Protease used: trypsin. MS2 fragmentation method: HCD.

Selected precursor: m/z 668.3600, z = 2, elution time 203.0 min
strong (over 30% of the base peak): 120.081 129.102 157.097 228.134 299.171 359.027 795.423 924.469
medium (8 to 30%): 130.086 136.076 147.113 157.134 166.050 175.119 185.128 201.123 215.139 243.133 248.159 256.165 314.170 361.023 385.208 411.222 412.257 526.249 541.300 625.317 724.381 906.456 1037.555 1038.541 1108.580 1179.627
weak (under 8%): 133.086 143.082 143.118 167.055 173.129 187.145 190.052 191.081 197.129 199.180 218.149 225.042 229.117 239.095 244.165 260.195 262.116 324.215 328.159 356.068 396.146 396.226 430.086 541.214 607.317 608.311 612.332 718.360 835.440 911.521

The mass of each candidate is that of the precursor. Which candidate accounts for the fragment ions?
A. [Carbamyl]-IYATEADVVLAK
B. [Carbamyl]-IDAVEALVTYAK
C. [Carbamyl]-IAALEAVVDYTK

Select C ([Carbamyl]-IAALEAVVDYTK). Matched fragment ions of the b and y series: 4 for A, 4 for B and 17 for C.

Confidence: 0.99
What each peak is: b2 at 228.134, b3 at 299.171, a1 at 129.102, b1 at 157.097, y8 at 924.469, y7 at 795.423, y5 at 625.317, y4 at 526.249, y9 at 1037.555, y3 at 411.222, y2 at 248.159, b4 at 412.257, y6 at 724.381, int AL at 185.128, y10 at 1108.580, int AL-CO at 157.134, y1 at 147.113, int LE at 243.133, y1-NH3 at 130.086, int ALE at 314.170, immonium Y at 136.076, y8-H2O at 906.456, int AALE at 385.208, int AAL at 256.165, y11 at 1179.627, b5 at 541.300, int LE-CO at 215.139, y5-H2O at 607.317, b6 at 612.332, int AA at 143.082